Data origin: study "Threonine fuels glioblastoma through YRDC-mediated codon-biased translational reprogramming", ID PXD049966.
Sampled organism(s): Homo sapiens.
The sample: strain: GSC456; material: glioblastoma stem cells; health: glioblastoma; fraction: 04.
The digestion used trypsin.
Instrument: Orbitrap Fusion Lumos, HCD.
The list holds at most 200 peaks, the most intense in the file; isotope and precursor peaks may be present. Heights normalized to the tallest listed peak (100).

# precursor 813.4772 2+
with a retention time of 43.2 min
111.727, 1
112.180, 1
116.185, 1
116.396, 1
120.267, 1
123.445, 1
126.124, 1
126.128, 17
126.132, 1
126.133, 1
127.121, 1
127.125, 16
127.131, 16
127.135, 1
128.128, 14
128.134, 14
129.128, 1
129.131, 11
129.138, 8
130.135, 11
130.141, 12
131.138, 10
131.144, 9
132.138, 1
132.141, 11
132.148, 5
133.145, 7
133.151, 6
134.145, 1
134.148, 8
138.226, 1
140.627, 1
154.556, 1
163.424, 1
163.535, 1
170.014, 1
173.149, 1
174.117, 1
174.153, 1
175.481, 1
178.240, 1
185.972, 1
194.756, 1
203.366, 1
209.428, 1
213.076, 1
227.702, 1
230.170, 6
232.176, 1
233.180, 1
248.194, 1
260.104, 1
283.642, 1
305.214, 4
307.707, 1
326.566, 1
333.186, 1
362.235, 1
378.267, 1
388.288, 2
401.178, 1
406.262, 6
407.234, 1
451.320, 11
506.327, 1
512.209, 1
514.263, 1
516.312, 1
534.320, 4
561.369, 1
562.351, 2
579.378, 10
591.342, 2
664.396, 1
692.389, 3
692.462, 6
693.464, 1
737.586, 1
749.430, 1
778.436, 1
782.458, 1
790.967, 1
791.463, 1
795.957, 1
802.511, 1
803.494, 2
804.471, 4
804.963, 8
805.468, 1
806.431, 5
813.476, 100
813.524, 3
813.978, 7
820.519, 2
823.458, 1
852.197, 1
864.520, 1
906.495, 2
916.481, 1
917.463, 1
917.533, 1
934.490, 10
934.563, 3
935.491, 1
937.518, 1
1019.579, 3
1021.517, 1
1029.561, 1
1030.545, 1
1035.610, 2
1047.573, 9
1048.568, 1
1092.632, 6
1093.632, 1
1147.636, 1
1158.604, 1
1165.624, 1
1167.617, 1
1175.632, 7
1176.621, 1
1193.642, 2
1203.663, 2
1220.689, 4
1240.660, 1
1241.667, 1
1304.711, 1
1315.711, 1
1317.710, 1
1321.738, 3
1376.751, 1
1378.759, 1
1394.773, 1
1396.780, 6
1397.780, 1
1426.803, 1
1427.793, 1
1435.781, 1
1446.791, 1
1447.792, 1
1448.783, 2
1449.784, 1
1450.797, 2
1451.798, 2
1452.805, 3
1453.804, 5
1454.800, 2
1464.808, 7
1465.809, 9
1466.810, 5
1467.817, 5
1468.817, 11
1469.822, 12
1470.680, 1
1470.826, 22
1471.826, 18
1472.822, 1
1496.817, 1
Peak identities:
mz,ion
451.320,y1 +K[TMTpro]
579.378,y2 +Q
692.462,y3 +I
820.519,y4 +Q
934.563,y5 +N
1035.610,y6 +T
1092.632,y7 +G
1220.689,y8 +Q
406.262,b1 +[TMTpro]-T
534.320,b2 +Q
591.342,b3 +G
692.389,b4 +T
806.431,b5 +N
934.490,b6 +Q
1047.573,b7 +I
1175.632,b8 +Q
561.369,y2-H2O
562.351,y2-NH3
802.511,y4-H2O
803.494,y4-NH3
917.533,y5-NH3
1203.663,y8-NH3
516.312,b2-H2O
916.481,b6-H2O
917.463,b6-NH3
1029.561,b7-H2O
1030.545,b7-NH3
1158.604,b8-NH3
378.267,a1
506.327,a2
664.396,a4
778.436,a5
906.495,a6
1019.579,a7
1147.636,a8
804.471,parent-H2O^2
804.963,parent-NH3^2
813.476,parent^2
401.178,int(QGTN)
305.214,intact tag
126.124,reporter
126.128,reporter
126.132,reporter
126.133,reporter
127.121,reporter
127.125,reporter
127.131,reporter
127.135,reporter
128.128,reporter
128.134,reporter
129.128,reporter
129.131,reporter
129.138,reporter
130.135,reporter
130.141,reporter
131.138,reporter
131.144,reporter
132.138,reporter
132.141,reporter
132.148,reporter
133.145,reporter
133.151,reporter
134.145,reporter
134.148,reporter
693.464,y3 M+1
805.468,parent-NH3^2 M+1
813.978,parent^2 M+1
935.491,b6 M+1
1048.568,b7 M+1
1093.632,y7 M+1
Rank 1: [TMTpro]-TQGTNQIQK[TMTpro] - 0.99
PTMs: a TMTpro tag on the N-terminus and a TMTpro tag on K9; Chemical formula: C57[13C]14H122N16[15N]4O22; Monoisotopic mass: 1624.9394 Da; Intensity explained: 72%; Cleavages seen: 8 of 8; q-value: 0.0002; Protein's organism: Homo sapiens; Measured neutral mass: 1624.940 Da